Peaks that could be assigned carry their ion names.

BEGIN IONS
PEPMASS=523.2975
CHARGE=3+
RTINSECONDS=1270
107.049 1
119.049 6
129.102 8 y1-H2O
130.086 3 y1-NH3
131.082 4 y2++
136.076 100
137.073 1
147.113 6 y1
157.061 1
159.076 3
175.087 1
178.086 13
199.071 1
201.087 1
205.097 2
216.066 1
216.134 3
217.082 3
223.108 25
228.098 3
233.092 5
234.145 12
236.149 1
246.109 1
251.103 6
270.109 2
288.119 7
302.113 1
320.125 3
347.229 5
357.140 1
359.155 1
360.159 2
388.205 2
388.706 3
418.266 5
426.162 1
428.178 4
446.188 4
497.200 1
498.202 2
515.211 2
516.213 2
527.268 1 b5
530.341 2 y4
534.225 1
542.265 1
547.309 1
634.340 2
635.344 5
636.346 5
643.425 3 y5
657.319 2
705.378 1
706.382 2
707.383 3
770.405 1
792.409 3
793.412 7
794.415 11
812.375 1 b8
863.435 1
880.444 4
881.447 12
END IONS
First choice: ARNANNGNLLLRNK 0.90
Modified residues: none; Theoretical neutral mass: 1566.8703 Da; Precursor error: +0.3 ppm; Source protein: Lupus La protein homolog (Ssb, P32067); Position in protein: 285-298; Species: Mus musculus; Order not shown by the fragments: A1-N5, N6-N8, L11-R12
Apparently also in the isolation window: YSSASEAISK, 2+, precursor 521.76. Ions: 234.15 y2, 251.10 b2, 347.23 y3, 418.27 y4, 547.31 y5, 634.34 y6, 705.38 y7, 792.41 y8

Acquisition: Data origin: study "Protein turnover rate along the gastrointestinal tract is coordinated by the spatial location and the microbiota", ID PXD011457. Species of origin: Mus musculus. Sample conditions: fraction: SAX fraction pH 11. Peptides were generated by digestion with trypsin. Spectra were acquired by HCD fragmentation.